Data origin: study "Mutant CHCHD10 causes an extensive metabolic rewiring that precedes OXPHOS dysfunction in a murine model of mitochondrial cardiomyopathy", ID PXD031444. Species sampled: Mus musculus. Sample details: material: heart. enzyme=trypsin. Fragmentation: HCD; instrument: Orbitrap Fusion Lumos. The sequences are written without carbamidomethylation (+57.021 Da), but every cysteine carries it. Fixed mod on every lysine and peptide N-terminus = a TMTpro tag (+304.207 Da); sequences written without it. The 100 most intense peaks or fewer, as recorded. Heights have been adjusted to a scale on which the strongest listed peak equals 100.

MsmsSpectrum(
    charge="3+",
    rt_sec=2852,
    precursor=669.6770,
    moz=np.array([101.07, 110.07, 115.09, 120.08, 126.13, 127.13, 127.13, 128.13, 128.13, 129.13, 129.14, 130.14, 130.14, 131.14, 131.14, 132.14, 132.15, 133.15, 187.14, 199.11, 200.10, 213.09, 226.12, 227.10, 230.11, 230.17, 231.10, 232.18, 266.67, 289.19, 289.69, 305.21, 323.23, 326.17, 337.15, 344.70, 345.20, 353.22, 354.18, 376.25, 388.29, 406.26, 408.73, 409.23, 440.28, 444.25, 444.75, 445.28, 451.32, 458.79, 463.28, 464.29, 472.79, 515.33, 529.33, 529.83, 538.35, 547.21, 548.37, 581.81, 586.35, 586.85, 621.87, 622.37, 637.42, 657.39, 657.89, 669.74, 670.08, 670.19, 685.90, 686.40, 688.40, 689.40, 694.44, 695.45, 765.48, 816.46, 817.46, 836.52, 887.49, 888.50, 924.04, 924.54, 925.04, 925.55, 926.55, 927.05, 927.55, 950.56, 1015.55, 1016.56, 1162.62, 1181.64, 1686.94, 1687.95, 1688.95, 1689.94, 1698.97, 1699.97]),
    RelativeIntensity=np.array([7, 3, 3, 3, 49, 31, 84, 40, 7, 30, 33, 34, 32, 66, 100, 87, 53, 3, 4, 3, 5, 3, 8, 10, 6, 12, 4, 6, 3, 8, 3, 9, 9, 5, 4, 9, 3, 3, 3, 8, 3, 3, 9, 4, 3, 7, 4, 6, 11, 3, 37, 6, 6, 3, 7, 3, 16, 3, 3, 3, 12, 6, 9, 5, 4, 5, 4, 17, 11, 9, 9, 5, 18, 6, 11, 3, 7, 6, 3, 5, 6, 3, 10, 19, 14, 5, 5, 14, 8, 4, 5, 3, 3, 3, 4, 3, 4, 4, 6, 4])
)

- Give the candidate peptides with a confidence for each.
  ASPQQAQFPEVGSGAQT
Conf.: 99%

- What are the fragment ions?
  tag reporter 131.14, tag reporter 132.14, tag reporter 127.13, tag reporter 131.14, tag reporter 132.15, tag reporter 126.13, tag reporter 128.13, b2 463.28, tag reporter 130.14, tag reporter 129.14, tag reporter 130.14, tag reporter 127.13, tag reporter 129.13, b4 688.40, cleaved tag 305.21, b1 376.25, imm. Q 101.07, tag reporter 128.13, b6 887.49, y2-H2O 230.11, b2-H2O 445.28, b5 816.46, b2 M+1 464.29, b4 M+1 689.40, b7 1015.55, int. PEV 326.17, y2-NH3 231.10, b7 M+1 1016.56, b6 M+1 888.50, imm. F 120.08, int. PQQ 354.18, b5 M+1 817.46, b8 1162.62, tag reporter 133.15

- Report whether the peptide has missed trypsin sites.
  Zero.

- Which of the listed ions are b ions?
  b1, b2, b4, b5, b6, b7 and b8.